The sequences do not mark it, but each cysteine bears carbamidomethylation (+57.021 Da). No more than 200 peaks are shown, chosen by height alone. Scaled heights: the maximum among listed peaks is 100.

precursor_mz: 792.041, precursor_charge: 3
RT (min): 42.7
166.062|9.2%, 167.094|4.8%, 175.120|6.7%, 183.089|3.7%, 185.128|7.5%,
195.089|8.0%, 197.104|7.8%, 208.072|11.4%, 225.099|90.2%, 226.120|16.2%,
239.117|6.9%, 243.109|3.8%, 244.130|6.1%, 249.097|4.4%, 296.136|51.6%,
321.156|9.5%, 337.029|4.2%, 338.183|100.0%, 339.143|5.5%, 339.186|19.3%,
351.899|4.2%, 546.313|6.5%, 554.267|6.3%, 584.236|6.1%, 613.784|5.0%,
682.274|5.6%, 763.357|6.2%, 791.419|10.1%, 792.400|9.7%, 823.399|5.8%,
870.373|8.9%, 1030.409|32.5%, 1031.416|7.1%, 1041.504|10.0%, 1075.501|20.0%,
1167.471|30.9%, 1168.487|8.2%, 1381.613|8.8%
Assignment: SHAVDKIQNTLHCCGVTDYR [90%]
Elemental formula: C98H156N32O33S2 | Calculated monoisotopic mass: 2373.0954 Da | Intensity explained: 72% | Bond coverage: 8 of 19 | Protein: Tetraspanin-6 (TSPAN6, O43657) | Location: 141-160 | Order not shown by the fragments: S1-H2, V4-N9, T10-L11, C14-D18
Peak identities: 175.12 is y1+; 197.10 is a2+; 225.10 is b2+; 243.11 is internal QN; 244.13 is internal DK; 296.14 is b3+; 321.16 is y2-NH3+; 338.18 is y2+; 339.19 is y2+ M+1; 584.24 is y9++; 870.37 is y7+; 1030.41 is y8+; 1031.42 is y8+ M+1; 1075.50 is y18++; 1167.47 is y9+; 1381.61 is y11+

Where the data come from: Sampled organism(s): Homo sapiens. The peptides result from digestion with trypsin. Fragmentation technique: HCD.